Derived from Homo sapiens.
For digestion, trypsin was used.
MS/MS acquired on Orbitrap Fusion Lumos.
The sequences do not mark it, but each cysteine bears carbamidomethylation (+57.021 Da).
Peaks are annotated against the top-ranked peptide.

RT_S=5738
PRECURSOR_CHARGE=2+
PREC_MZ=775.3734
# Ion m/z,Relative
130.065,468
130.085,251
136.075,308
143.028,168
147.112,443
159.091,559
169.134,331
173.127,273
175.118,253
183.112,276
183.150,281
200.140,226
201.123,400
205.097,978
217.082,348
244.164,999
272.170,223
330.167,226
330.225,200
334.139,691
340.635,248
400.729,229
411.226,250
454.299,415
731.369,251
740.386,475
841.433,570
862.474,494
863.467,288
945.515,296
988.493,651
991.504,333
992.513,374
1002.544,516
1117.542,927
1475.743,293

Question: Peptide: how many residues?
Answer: 13 residues in total.

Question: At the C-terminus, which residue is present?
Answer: K, lysine.

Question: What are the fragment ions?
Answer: 147.11 = y1 +K; 411.23 = y3 +TY; 740.39 = y6 +SLE; 841.43 = y7 +T; 988.49 = y8 +F; 1117.54 = y9 +E; 205.10 = b2 +FG; 334.14 = b3 +E; 130.09 = y1-NH3; 330.17 = internal SLE; 136.08 = Imm-Y

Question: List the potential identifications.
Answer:
  FGEVEFTSLETYK (firm)

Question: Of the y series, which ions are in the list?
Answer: y1, y3, y6, y7, y8 and y9.